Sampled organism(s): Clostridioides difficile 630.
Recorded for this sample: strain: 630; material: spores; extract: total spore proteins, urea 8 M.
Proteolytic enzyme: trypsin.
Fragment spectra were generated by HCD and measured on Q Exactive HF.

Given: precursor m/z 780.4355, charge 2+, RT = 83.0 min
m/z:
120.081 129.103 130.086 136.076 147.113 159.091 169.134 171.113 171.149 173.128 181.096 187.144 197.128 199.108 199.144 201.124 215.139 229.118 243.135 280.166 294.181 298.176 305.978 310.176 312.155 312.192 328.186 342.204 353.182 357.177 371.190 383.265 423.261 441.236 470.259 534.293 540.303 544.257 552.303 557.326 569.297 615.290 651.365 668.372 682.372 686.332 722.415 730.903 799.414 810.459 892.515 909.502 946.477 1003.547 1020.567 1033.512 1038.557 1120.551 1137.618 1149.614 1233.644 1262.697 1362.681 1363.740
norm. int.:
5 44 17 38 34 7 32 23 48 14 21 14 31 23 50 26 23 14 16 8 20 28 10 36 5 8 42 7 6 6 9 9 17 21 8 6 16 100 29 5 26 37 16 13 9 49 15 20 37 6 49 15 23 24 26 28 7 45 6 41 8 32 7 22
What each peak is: 129.103 -> y1-H2O, 130.086 -> y1-NH3, 136.076 -> imm(Y), 147.113 -> y1, 169.134 -> a2, 171.113 -> internal IG, 181.096 -> internal PT-H2O, 187.144 -> internal TL-CO, 197.128 -> b2, 199.108 -> internal PT, 201.124 -> internal VE-CO, 215.139 -> internal TL, 229.118 -> internal VE, 243.135 -> internal LE, 280.166 -> b3-H2O, 294.181 -> internal PTL-H2O, 298.176 -> b3, 310.176 -> y2, 312.192 -> internal PTL, 342.204 -> internal VEL, 353.182 -> internal LEQ-H2O, 357.177 -> internal GAVE, 371.190 -> internal LEQ, 423.261 -> y3, 441.236 -> internal PTLE, 534.293 -> y4-H2O, 540.303 -> b5, 552.303 -> y4, 569.297 -> internal PTLEQ, 651.365 -> y5, 682.372 -> y12²⁺, 722.415 -> y6, 730.903 -> y13²⁺, 892.515 -> y8, 909.502 -> b9, 1003.547 -> y9-NH3, 1020.567 -> y9, 1137.618 -> b11, 1149.614 -> y10, 1262.697 -> y11, 1363.740 -> y12
Best hit: VPTLEQIGAVELYK
Confidence in the match: 99%
Mods: none
Monoisotopic mass: 1558.8607 Da
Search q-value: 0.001
Organism: Clostridioides difficile
Observed mass: 1558.856 Da